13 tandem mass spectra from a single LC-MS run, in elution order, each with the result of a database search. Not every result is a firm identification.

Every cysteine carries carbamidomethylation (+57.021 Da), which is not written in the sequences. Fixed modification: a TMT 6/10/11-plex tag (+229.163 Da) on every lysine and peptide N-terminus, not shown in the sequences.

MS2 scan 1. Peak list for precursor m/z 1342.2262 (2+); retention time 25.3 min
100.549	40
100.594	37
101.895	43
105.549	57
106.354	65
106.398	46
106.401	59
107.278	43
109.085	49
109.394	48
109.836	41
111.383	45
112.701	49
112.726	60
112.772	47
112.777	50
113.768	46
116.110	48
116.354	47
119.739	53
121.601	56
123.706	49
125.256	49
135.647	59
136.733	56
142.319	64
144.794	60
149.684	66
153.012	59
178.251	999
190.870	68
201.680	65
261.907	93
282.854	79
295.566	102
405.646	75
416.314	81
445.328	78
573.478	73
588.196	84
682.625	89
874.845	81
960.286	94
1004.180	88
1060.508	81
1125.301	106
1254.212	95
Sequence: no reliable match
Precursor neutral mass: 2682.438 Da

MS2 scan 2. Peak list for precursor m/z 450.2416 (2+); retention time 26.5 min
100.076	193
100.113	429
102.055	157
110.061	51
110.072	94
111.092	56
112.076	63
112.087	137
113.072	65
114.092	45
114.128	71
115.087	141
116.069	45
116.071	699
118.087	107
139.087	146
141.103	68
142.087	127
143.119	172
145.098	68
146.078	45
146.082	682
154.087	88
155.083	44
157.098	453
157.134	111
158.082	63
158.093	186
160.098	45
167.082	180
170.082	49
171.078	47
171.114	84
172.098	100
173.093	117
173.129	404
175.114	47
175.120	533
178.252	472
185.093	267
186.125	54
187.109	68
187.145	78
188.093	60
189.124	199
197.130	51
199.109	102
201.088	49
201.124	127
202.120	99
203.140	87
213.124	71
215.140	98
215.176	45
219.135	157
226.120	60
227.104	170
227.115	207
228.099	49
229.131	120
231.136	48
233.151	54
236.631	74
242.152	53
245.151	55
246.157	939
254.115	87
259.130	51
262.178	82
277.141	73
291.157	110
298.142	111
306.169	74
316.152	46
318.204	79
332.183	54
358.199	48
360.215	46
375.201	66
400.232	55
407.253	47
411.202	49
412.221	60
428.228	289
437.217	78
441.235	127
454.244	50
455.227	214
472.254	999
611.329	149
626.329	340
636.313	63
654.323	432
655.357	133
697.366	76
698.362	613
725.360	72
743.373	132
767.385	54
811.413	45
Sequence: not identified
Precursor neutral mass: 898.469 Da

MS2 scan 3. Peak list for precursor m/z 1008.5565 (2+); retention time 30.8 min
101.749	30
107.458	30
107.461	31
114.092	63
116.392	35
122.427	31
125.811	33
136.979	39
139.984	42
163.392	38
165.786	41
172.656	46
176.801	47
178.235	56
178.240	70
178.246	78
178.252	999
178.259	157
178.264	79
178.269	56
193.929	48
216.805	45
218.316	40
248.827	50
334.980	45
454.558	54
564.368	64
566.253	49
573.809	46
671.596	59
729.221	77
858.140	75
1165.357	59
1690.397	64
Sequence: not identified
Precursor neutral mass: 2015.098 Da

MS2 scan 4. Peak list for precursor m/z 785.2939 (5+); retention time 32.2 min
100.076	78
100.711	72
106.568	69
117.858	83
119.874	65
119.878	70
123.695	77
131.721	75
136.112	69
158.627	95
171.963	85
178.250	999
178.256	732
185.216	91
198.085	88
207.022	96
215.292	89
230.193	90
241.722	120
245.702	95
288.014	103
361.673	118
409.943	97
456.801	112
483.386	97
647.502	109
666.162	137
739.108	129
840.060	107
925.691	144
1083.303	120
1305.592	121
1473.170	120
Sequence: none found
Precursor neutral mass: 3921.433 Da

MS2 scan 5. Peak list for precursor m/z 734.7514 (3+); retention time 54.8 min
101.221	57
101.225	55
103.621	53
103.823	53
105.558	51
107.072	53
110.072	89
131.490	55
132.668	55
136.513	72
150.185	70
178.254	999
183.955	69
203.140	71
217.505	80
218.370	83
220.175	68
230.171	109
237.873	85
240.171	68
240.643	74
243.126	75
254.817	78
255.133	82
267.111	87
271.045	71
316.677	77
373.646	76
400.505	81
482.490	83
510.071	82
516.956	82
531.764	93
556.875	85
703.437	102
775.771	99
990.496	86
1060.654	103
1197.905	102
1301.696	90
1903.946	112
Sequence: no confident match
Precursor neutral mass: 2201.232 Da

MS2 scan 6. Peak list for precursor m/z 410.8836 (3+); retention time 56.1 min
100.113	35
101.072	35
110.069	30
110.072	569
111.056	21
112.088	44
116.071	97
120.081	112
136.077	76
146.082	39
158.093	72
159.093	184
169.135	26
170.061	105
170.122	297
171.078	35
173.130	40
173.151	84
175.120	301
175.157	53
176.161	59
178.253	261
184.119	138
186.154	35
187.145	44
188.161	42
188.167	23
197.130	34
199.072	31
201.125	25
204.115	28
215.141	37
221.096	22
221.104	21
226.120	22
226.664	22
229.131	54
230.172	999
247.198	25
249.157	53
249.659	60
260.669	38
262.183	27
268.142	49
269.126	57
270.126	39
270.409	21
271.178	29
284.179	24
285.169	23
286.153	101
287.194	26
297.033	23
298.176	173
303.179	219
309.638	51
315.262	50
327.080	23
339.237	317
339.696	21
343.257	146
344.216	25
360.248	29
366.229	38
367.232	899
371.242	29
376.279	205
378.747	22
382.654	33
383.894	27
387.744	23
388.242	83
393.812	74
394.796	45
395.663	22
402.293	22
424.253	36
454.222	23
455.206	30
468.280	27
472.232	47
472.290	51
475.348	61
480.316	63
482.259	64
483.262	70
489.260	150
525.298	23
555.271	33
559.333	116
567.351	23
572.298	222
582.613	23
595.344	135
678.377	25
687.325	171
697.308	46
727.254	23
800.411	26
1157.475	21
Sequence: HIDM[Oxidation]WQR, 70% / none of these, 30%
Precursor neutral mass: 1229.629 Da
Marked peaks:
101.072,Q immonium
110.072,H immonium
112.088,R-NH3 immonium
158.093,y1-NH3+
159.093,W immonium
175.120,y1+
184.119,b1++
230.172,intact tag
285.169,y2-H2O+
286.153,y2-NH3+
298.176,b3++
303.179,y2+
339.237,a1+
367.232,b1+
472.232,y3-NH3+
480.316,b2+
489.260,y3+
567.351,a3+
572.298,y4-CH4SO+
595.344,b3+
678.377,b4-CH4SO+
687.325,y5-CH4SO+
800.411,y6-CH4SO+

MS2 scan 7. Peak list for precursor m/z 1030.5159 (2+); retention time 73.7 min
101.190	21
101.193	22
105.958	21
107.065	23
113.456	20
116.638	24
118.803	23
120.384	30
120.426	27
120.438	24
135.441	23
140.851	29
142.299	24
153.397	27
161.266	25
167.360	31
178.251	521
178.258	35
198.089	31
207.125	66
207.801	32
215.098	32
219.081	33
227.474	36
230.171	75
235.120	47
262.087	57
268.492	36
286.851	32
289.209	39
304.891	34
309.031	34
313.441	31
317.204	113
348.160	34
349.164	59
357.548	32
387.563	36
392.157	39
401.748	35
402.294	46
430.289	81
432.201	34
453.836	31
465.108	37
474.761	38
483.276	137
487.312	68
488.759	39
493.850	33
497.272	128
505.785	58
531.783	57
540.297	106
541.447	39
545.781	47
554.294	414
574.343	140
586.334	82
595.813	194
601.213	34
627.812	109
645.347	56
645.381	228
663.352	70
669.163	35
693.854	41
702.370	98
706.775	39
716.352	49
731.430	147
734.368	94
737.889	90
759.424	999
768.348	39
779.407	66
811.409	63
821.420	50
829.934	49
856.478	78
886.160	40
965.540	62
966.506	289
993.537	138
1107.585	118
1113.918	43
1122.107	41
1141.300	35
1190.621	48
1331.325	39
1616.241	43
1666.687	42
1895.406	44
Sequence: no confident match
Precursor neutral mass: 2059.017 Da

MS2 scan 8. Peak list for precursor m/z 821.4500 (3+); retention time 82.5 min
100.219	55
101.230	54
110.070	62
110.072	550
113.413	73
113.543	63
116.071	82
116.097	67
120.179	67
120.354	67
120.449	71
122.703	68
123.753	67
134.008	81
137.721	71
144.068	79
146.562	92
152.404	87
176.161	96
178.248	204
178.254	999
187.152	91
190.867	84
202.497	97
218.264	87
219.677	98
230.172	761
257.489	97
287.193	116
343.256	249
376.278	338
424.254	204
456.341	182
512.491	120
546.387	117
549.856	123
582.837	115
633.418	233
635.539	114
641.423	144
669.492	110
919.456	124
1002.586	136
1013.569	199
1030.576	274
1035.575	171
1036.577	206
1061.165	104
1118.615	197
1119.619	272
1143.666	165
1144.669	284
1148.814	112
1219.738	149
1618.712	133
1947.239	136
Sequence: LIGQSNSTIHM[Oxidation]CEISGIK, 98%
Backbone bonds with an ion: 9 of 17
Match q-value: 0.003
Precursor neutral mass: 2461.328 Da
Marked peaks:
110.072,H immonium
230.172,intact tag
343.256,b1+
376.278,y1+
456.341,b2+
546.387,y3+
633.418,y4+
641.423,b4+
1002.586,a8+
1030.576,b8+
1035.575,y7+
1036.577,y7+ 13C
1118.615,y8-CH4SO+
1119.619,y8-CH4SO+ 13C
1143.666,b9+

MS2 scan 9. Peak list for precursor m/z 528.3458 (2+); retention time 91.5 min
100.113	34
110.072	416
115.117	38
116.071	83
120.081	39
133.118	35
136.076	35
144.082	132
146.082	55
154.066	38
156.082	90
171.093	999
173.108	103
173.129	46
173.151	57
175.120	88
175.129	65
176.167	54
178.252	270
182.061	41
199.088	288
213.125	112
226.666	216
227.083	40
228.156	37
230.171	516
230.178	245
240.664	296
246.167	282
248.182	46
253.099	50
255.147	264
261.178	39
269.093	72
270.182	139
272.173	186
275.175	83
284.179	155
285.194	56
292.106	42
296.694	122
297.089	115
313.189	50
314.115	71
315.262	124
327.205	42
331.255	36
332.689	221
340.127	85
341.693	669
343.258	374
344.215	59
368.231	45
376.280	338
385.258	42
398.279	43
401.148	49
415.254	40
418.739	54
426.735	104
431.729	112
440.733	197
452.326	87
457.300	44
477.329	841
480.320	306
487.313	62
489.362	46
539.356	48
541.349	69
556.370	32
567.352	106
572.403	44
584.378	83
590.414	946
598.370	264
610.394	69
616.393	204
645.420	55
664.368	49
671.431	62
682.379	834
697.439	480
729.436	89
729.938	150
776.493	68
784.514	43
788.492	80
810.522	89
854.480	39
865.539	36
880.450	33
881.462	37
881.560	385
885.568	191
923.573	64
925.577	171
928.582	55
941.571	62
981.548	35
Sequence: ITPVGIAR, 40% / none of these, 60%
Precursor neutral mass: 1054.677 Da
Marked peaks:
175.120,y1+
315.262,a1+
541.349,b3+
697.439,b5+
810.522,b6+
881.560,b7+

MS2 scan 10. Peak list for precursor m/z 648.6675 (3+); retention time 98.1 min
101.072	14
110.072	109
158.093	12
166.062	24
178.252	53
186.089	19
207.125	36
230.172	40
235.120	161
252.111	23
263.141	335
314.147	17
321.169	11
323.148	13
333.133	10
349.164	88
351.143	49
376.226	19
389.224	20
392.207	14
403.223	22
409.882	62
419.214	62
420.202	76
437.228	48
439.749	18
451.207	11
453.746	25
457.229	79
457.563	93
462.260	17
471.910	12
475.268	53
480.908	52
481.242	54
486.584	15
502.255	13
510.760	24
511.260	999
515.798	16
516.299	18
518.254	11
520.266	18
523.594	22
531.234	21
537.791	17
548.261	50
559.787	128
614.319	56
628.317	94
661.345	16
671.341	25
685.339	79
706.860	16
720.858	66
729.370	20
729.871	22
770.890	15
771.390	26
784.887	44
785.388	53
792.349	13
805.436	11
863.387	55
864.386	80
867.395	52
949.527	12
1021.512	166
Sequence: unknown
Precursor neutral mass: 1942.981 Da

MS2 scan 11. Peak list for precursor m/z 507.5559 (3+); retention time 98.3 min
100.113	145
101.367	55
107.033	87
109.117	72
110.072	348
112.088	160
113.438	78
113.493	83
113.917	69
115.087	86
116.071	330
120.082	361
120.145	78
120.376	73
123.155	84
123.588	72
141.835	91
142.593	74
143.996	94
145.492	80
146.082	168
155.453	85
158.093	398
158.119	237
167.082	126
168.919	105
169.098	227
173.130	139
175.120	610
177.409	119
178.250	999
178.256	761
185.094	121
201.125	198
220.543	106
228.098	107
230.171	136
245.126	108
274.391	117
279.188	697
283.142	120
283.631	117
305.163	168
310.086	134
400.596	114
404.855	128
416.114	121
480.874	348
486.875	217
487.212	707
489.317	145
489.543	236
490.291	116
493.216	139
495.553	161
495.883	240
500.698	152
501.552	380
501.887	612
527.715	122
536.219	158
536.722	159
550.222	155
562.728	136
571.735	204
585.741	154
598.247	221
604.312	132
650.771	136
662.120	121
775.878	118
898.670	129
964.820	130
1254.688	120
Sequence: none found
Precursor neutral mass: 1519.646 Da

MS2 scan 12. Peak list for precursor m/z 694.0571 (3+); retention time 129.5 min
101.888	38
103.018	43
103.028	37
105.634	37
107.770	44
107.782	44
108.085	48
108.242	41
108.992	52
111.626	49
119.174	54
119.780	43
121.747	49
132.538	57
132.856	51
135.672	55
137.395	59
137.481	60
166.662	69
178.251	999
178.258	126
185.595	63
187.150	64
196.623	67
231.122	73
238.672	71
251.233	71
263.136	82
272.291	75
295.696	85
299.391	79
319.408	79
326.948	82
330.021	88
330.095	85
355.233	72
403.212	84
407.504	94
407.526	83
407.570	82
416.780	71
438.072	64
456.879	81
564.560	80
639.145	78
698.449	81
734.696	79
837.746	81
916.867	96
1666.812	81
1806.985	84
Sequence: unknown
Precursor neutral mass: 2079.149 Da

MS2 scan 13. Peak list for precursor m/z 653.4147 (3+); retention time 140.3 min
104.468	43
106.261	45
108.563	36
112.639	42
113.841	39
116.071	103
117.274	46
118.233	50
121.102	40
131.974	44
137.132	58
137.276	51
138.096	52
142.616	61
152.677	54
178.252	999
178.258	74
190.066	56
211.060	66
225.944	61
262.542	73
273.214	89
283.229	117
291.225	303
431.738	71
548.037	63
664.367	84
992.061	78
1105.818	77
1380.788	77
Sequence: not identified
Precursor neutral mass: 1957.222 Da

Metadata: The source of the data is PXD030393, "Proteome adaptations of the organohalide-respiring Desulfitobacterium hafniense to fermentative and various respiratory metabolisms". The sample analysed here came from Desulfitobacterium hafniense DCB-2. Proteolysis was carried out with trypsin. Setup: Orbitrap Fusion Lumos, HCD.